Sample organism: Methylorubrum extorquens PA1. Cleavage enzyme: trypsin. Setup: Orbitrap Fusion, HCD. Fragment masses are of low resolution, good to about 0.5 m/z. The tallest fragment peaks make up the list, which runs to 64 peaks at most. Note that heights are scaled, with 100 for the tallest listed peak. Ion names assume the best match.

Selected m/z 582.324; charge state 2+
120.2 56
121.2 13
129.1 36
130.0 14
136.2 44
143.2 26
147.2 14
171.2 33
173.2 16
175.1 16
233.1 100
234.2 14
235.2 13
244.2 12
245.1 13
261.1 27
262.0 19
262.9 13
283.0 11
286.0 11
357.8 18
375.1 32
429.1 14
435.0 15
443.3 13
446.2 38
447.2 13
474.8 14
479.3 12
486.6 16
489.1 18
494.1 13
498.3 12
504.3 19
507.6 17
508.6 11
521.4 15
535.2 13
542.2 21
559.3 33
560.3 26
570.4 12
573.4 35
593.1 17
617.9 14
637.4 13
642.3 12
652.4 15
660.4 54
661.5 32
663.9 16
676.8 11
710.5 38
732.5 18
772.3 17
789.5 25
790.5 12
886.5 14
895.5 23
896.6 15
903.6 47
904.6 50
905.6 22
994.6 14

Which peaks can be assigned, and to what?
  175.1 y1
  446.2 y4
  559.3 y5
  660.4 y6
  903.6 y8
  261.1 b2
  504.3 b4
  233.1 a2
  375.1 y3 or b3
  789.5 y7 or b7
  573.4 parent-H2O++
  120.2 immonium F
  447.2 y4 isotope

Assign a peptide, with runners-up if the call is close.
LFNETIASLR, probability 0.99

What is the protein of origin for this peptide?
M3 family oligoendopeptidase (KEC54_15475, A0AAX3W9E2), residues 204 to 213; number of other genes with the same peptide: 2.

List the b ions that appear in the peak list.
b2 and b4.

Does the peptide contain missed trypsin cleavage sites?
There are none.

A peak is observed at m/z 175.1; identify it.
m/z 175.1 is labelled y1, which refers to the last residue (R), charge 1+.